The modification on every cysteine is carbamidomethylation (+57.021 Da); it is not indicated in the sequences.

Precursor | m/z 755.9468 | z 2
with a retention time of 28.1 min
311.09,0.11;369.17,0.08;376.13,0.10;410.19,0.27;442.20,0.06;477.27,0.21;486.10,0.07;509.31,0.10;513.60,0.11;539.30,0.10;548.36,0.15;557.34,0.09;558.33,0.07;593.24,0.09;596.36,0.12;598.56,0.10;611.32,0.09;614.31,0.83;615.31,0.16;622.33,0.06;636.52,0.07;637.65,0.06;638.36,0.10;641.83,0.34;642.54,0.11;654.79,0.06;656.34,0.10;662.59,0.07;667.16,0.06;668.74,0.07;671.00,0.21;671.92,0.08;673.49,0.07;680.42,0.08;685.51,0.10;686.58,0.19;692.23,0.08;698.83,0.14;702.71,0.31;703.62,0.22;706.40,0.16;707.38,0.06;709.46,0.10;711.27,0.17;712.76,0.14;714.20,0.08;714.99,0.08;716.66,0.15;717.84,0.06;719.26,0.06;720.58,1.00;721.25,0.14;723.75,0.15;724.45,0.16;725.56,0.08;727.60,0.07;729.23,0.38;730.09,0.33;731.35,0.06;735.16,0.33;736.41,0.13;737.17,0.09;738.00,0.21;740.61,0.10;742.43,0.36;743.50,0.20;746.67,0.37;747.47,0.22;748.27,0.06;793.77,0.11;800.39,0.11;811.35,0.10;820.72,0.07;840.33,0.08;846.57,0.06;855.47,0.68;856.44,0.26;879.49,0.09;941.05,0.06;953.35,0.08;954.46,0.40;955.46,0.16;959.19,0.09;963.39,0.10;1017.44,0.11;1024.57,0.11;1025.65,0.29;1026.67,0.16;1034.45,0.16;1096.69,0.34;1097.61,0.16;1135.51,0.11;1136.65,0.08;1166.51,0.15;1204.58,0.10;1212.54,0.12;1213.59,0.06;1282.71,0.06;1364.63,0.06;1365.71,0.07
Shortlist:
1. VESVAAVLKPGDVVK | confident
Elemental formula: C68H119N17O21
Mass error: +1.6 ppm
Explained intensity: 39%
Backbone bonds with an ion: 10 of 14
From protein: 4-hydroxy-3-methylbut-2-enyl diphosphate reductase (ispH, A0AAC9W4U9)
Location: 627-641
Protein's organism: Eubacterium limosum
Assigned peaks: y(4)-18 = 442.20, b(5) = 486.10, b(6)-18 = 539.30, b(6) = 557.34, y(6)-18 = 596.36, y(12)(2+) = 598.56, y(6) = 614.31, y(6) 13C = 615.31, b(7)-18 = 638.36, y(13)(2+) = 641.83, b(7) = 656.34, y(14)(2+) = 706.40, y(7)-18 = 724.45, y(7)-18 13C = 725.56, y(7) = 742.43, y(7) 13C = 743.50, parent-18(2+) = 746.67, y(8) = 855.47, y(8) 13C = 856.44, b(9)-18 = 879.49, y(9) = 954.46, y(9) 13C = 955.46, y(10) = 1025.65, y(10) 13C = 1026.67, y(11) = 1096.69, y(11) 13C = 1097.61, y(13) = 1282.71, b(14) = 1364.63

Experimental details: Taxonomy: Eubacterium limosum. Sample details: strain: ATCC 8486; genome: CP019962.1; material: cells; treatment: gamma-butyrobetaine as growth substrate; dose: 50 mM; medium: defined anaerobic low salt medium. Cleaved with trypsin. The instrument was Orbitrap Fusion. Expect fragment mass errors of up to 0.5 m/z.